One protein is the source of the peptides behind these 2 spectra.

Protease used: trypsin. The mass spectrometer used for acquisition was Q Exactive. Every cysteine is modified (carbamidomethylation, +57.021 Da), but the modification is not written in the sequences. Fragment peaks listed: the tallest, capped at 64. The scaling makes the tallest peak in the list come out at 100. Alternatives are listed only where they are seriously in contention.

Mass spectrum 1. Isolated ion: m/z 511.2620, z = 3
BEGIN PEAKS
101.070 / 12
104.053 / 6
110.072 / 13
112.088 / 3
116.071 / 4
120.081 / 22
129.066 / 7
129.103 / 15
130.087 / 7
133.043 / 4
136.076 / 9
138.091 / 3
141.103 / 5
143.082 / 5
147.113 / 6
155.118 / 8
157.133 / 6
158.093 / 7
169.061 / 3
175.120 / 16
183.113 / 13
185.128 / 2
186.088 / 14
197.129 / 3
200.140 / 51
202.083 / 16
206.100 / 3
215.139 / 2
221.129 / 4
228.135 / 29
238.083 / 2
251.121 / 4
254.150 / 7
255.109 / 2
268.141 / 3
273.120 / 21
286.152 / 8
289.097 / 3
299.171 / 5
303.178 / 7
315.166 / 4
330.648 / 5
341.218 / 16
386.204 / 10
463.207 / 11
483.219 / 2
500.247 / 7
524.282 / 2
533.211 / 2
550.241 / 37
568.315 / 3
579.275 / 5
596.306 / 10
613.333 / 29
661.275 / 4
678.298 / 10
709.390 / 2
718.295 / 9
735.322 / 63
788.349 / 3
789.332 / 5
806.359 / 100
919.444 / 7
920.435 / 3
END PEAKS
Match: NLISNAIAGQSCQR
ID confidence: 99%
Other contenders: -
Identified fragments: 101.07 = immonium Q | 112.09 = immonium R-NH3 | 129.07 = internal AG | 133.04 = immonium C(cam) | 157.13 = internal AI-CO | 158.09 = y1-NH3 | 175.12 = y1 | 185.13 = internal AI | 186.09 = internal NA | 200.14 = a2 | 202.08 = internal SN | 228.14 = b2 | 255.11 = internal SNA-H2O | 273.12 = internal SNA | 286.15 = y2-NH3 | 289.10 = internal CQ | 299.17 = internal NAI | 303.18 = y2 | 315.17 = internal ISN | 330.65 = y5-H2O++ | 341.22 = b3 | 386.20 = internal ISNA | 463.21 = y3 | 524.28 = b5-H2O | 533.21 = y4-NH3 | 550.24 = y4 | 596.31 = b6-NH3 | 613.33 = b6 | 661.28 = y5-NH3 | 678.30 = y5 | 709.39 = b7-NH3 | 718.30 = y6-NH3 | 735.32 = y6 | 788.35 = y7-H2O | 789.33 = y7-NH3 | 806.36 = y7 | 919.44 = y8

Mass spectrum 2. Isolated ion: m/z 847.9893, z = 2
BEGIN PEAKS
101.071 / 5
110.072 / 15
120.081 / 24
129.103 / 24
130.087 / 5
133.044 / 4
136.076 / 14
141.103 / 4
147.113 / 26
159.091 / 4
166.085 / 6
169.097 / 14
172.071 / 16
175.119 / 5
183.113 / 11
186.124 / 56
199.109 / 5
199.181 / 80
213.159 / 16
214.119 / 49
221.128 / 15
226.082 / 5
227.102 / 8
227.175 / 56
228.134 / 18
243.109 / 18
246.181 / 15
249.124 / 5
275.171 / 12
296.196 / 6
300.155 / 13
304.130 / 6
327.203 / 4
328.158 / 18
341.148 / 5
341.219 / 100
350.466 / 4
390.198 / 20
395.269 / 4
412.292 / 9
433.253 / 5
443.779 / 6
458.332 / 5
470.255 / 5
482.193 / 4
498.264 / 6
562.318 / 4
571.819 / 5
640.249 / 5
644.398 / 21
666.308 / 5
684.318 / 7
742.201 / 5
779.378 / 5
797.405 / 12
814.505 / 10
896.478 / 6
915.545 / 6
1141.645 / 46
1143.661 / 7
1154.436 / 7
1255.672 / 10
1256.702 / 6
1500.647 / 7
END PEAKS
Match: LINVNPETGIGELVVK
ID confidence: 99%
Other contenders: -
Identified fragments: 129.10 = y1-H2O | 130.09 = y1-NH3 | 147.11 = y1 | 186.12 = internal NV-CO | 199.11 = internal PE-CO | 199.18 = a2 | 213.16 = internal LV | 214.12 = internal NV | 227.10 = internal PE | 227.18 = b2 | 228.13 = internal IN | 246.18 = y2 | 300.16 = internal IGE | 327.20 = internal INV | 341.15 = internal NPE | 341.22 = b3 | 458.33 = y4 | 562.32 = y11-H2O++ | 644.40 = y6 | 814.51 = y8 | 915.55 = y9 | 1141.65 = y11

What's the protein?
AMP-binding enzyme (FUT82_16200, A0A0B7GZZ9, Treponema phagedenis).

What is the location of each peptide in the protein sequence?
NLISNAIAGQSCQR (181-194), LINVNPETGIGELVVK (367-382).

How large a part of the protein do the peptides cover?
In residues: 30 of 581, or 5%.